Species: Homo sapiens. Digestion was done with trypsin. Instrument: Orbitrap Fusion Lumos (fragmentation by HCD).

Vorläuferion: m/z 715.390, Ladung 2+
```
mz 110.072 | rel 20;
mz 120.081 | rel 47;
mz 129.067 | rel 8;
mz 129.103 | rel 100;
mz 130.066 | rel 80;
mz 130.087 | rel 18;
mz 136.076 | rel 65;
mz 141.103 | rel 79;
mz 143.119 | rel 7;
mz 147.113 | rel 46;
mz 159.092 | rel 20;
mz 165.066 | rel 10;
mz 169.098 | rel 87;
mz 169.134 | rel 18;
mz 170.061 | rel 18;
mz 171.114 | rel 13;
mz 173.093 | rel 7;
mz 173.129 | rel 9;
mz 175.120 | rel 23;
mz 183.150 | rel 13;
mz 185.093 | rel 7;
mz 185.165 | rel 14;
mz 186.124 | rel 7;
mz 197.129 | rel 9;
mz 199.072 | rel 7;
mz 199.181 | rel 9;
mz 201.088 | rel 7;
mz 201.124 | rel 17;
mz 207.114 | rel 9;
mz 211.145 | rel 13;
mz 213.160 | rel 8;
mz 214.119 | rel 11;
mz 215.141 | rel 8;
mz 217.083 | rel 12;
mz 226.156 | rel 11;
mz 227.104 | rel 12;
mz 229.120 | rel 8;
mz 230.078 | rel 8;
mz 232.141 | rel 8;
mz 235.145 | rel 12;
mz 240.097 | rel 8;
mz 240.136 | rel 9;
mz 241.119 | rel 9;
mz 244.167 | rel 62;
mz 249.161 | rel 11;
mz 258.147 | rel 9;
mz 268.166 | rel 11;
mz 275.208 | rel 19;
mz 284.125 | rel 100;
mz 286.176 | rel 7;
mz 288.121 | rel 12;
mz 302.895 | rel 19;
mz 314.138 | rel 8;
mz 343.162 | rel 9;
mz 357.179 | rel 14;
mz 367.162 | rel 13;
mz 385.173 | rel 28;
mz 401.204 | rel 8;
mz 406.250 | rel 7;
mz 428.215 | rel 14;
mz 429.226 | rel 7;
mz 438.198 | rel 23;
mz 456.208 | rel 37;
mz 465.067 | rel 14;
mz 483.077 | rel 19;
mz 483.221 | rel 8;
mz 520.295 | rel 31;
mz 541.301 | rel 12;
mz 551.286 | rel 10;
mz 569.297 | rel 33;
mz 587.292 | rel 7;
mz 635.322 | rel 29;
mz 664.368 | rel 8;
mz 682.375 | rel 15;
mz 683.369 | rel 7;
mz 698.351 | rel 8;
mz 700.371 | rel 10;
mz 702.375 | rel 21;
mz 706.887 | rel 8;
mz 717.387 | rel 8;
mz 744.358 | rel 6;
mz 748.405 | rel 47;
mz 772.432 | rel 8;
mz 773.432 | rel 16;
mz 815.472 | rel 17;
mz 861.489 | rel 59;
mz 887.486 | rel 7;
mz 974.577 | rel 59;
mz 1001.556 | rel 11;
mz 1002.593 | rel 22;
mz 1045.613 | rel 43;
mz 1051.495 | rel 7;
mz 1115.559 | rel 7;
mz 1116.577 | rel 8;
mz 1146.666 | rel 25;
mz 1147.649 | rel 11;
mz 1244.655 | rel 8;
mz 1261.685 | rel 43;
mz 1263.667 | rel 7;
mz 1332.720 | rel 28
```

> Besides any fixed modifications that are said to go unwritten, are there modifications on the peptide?
No modification to report.

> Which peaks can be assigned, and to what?
ion	m/z
y1-18	129.103
y1-17	130.087
a2	141.103
y1	147.113
b2	169.098
TA internal	173.093
DT-18 internal	199.072
LD-28 internal	201.124
DT internal	217.083
LD internal	229.120
DN internal	230.078
TAL-18 internal	268.166
y2	275.208
b3	284.125
TAL internal	286.176
ADT internal	288.121
LDN internal	343.162
a4	357.179
b4-18	367.162
b4	385.173
DTAL internal	401.204
y3	406.250
a5	428.215
b5-18	438.198
b5	456.208
y4	520.295
a6	541.301
b6-18	551.286
b6	569.297
y5	635.322
b7-18	664.368
b7	682.375
parent-17^2	706.887
y6	748.405
y7	861.489
y8	974.577
y9	1045.613
y10	1146.666
y11-17	1244.655
y11	1261.685
y12	1332.720

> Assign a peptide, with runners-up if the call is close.
PADTALLLDNMKK
Estimated confidence: 0.99

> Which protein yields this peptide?
Anterior gradient protein 2 homolog (AGR2, O95994), residues 154 to 166.

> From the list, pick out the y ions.
y1, y2, y3, y4, y5, y6, y7, y8, y9, y10, y11 and y12.